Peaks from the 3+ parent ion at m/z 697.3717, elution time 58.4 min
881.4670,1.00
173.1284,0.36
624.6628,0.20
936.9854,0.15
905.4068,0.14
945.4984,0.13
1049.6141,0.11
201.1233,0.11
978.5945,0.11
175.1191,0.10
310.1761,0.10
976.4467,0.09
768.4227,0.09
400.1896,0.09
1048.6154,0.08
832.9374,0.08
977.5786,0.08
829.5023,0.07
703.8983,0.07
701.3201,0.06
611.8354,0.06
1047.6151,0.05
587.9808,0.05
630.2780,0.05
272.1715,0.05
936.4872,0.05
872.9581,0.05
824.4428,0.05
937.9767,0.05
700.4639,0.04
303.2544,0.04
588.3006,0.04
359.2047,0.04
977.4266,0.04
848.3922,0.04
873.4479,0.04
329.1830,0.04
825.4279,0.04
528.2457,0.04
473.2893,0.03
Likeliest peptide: SIQPEEK[Propionyl]ERIGQFVFAR
Probability correct: 90%
Monoisotopic mass: 2089.0956 Da | Precursor error: -1.1 ppm | Intensity explained: 58% | Bonds covered: 8 of 16 | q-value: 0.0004
Explained peaks: 175.1191 is y1, 824.4428 is y7, 611.8354 is y10++, 703.8983 is y11++, 768.4227 is y12++, 832.9374 is y13++, 881.4670 is y14++, 587.9808 is y14+++, 945.4984 is y15++, 201.1233 is b2, 329.1830 is b3, 872.9581 is y14-NH3++, 936.4872 is y15-H2O++, 936.9854 is y15-NH3++, 173.1284 is a2

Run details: The sample was obtained from Homo sapiens. The study asks how pediatric glioma histone H3.3 mutations (K27M, G34R, G34V) affect histone modifications alongside aberrant DNA repair. U2OS cells expressing SNAP-tagged wild-type or mutant H3.3 were extracted, and histone bands were profiled for post-translational modifications by label-free LC-MS/MS, with solvent blanks included. Sample conditions: strain: U2OS; material: cells (histone gel bands from total extract). The enzyme used for digestion was trypsin. The mass spectrometer used was Q Exactive HF, with HCD as the fragmentation method.